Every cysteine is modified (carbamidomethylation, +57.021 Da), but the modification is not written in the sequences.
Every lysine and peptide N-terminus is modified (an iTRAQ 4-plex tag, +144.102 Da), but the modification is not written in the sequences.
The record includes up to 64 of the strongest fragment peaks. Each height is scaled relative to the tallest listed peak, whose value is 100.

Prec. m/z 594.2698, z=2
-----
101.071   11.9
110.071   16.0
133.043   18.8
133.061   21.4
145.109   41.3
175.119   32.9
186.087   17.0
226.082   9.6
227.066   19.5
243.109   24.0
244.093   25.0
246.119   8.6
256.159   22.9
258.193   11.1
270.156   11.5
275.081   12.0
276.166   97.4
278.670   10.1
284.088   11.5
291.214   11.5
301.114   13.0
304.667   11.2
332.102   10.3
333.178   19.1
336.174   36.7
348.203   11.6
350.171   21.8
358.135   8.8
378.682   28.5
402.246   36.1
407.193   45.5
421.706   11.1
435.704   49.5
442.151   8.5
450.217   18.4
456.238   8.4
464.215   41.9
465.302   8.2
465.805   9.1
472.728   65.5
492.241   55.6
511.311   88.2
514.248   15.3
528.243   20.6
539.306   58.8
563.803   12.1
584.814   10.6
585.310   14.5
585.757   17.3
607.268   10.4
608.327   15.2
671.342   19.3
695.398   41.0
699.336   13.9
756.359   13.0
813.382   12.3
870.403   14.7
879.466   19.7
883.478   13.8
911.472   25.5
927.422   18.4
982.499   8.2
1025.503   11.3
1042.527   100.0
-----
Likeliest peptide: ISGHCGGGGQN, 99%
Modifications: only the fixed ones
Calculated monoisotopic mass: 1186.5271 Da
Explained intensity: 47%
Organism: Mus musculus
Precursor neutral mass: 1186.525 Da
Cleavage: one end was not made by the enzyme
Peak annotations:
immonium Q	101.071
immonium H	110.071
immonium C(cam)	133.043
y1	133.061
tag ion	145.109
y2-H2O	243.109
y2-NH3	244.093
b1	258.193
CGG internal	275.081
y3-NH3	301.114
CGGG internal	332.102
b5^2	350.171
y4-NH3	358.135
b6^2	378.682
b3	402.246
b7^2	407.193
b8^2	435.704
SGHC internal	442.151
b9^2	464.215
a4	511.311
b10^2	528.243
b4	539.306
parent-NH3^2	585.757
a5	671.342
b5	699.336
b6	756.359
b7	813.382
b8	870.403
b9	927.422

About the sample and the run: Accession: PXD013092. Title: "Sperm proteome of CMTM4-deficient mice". Biological source: Mus musculus. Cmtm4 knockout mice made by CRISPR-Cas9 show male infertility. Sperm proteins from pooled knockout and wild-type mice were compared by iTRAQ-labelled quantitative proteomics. The sample: material: sperm; itraq mix: Cmtm4 knockout and wild type. Protease used: trypsin. Instrument: Q Exactive.